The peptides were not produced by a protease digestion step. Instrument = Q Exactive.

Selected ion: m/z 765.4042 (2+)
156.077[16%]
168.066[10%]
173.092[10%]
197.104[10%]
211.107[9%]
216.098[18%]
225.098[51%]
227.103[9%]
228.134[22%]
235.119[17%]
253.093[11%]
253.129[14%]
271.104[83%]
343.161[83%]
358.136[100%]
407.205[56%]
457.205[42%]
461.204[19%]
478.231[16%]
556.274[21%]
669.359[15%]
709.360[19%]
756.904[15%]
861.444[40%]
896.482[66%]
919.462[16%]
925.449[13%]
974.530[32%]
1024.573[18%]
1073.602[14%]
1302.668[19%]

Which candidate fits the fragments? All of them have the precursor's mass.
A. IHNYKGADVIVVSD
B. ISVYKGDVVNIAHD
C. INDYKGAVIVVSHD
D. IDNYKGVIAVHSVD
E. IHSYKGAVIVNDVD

Choice C, INDYKGAVIVVSHD. Match counts for b and y ions: 0 for A, 1 for B, 13 for C, 7 for D and 0 for E.

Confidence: 99%
What each peak is:
  271.104 y2
  358.136 y3
  457.205 y4
  556.274 y5
  669.359 y6
  896.482 y9
  1024.573 y10
  1302.668 y12
  228.134 b2
  343.161 b3
  861.444 b8
  974.530 b9
  1073.602 b10
  253.093 y2-H2O
  211.107 b2-NH3
  197.104 int SH-CO
  225.098 int SH